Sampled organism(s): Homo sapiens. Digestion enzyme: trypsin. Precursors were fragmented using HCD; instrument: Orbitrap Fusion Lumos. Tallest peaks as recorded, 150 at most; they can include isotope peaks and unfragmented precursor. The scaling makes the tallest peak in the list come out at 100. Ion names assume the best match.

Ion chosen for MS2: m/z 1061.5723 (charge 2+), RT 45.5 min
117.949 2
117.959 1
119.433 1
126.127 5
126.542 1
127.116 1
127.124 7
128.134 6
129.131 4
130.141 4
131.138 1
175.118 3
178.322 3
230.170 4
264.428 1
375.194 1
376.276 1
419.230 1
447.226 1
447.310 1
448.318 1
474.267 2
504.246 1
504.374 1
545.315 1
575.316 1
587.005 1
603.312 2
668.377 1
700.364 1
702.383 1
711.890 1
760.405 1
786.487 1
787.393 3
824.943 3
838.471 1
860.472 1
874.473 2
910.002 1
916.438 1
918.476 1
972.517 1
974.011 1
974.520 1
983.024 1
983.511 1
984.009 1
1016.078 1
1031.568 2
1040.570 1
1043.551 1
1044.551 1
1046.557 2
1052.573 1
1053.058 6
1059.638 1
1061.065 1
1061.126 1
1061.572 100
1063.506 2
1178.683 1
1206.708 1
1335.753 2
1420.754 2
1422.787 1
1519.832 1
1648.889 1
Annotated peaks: y1 +R 175.118, y3 +AE 375.194, y4 +V 474.267, y6 +PE 700.364, y7 +S 787.393, y8 +E 916.438, y9 +F 1063.506, y10 +K[TMT6plex] 1420.754, y11++ +V 760.405, y13++ +GV 838.471, y14++ +C[Carbamidomethyl] 918.476, b2 +[TMT6plex]-GC[Carbamidomethyl] 447.226, b3 +G 504.246, b4 +V 603.312, b5 +V 702.383, b6 +K[TMT6plex] 1059.638, b7 +F 1206.708, b8 +E 1335.753, b8++ 668.377, b9 +S 1422.787, b9++ 711.890, b10 +P 1519.832, b11 +E 1648.889, b11++ 824.943, b12++ +V 874.473, b13++ +A 910.002, b14++ +E 974.520, a2 419.230, a4 575.316, prec-H2O++ 1052.573, prec-NH3++ 1053.058, prec++ 1061.572, cleaved tag 230.170, reporter 126.127, reporter 127.124, reporter 128.134, reporter 129.131, reporter 130.141, reporter 131.138
Proposed sequence: [TMT6plex]-GC[Carbamidomethyl]GVVK[TMT6plex]FESPEVAER
Estimated confidence: 99%
Close rivals: n/a
Mass error: +0.3 ppm
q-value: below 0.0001
Protein match: Heterogeneous nuclear ribonucleoprotein M (HNRNPM, P52272)
Protein positions: 693-707
Residues whose order the peaks leave open: none